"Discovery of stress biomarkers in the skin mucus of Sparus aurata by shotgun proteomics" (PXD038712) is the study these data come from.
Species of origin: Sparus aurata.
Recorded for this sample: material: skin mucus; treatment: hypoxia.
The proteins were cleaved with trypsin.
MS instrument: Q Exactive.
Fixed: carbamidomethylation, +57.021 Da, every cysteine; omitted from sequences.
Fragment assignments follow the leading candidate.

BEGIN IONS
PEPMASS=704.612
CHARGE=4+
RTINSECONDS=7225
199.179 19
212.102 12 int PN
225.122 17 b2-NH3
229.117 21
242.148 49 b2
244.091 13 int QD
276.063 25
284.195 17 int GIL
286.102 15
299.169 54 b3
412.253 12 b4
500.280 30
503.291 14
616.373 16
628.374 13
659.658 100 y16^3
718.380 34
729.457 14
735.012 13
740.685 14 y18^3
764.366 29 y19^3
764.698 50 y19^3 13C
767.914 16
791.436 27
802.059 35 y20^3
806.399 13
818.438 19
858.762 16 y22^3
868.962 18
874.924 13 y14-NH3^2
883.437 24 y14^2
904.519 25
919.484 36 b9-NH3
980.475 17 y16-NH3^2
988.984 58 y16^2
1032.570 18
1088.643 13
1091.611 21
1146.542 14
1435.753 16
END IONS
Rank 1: LQGILAQDPNPEFRPESANPFYRR
Probability correct: 0.90
Modifications: none
Molecular formula: C126H191N37O37
Explained intensity: 58%
Bonds covered: 7 of 23
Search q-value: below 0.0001
Protein match: Selenoprotein J (selenoj, A0A671Y2R8)
Location: 35-58
Organism: Sparus aurata
Order not shown by the fragments: L1-Q2, Q7-D8, P9-N10, P11-R24